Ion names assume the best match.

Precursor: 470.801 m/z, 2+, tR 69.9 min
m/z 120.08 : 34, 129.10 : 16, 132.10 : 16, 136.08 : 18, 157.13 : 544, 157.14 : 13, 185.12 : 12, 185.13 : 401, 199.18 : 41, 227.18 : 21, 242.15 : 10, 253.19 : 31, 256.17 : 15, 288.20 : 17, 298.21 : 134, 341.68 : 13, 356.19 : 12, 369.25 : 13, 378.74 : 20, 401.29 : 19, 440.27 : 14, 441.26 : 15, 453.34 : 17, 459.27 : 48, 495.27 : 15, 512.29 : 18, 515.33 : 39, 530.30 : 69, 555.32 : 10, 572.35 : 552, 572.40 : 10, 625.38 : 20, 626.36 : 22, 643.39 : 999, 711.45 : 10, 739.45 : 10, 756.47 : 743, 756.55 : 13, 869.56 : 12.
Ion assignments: y1+ at 132.10 | y2+ at 288.20 | y3+ at 401.29 | y4+ at 515.33 | y5+ at 572.35 | y6+ at 643.39 | y7+ at 756.47 | y7++ at 378.74 | y8+ at 869.56 | b2+ at 185.13 | b3+ at 298.21 | b4+ at 369.25 | y5-NH3+ at 555.32 | y6-NH3+ at 626.36 | y7-NH3+ at 739.45 | a2+ at 157.13 | LL-CO internal at 199.18 | LL internal at 227.18 | LAG internal at 242.15 | LAGN internal at 356.19 | GNLR internal at 441.26
Top candidate: ALLAGNLRI
Posterior probability: 99%
Mods: none | Cleavages seen: 8 of 8 | Precursor neutral mass: 939.587 Da | Residues the ladder does not order: none

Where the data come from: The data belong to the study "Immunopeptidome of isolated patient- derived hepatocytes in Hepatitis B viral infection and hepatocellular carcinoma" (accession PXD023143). Taxonomy: Homo sapiens. Recorded for this sample: extract: HLA-I bound peptides (immunoprecipitation). No enzymatic digestion preceded the measurement of these peptides. Instrument used: Orbitrap Fusion Lumos. Fragmentation used: HCD.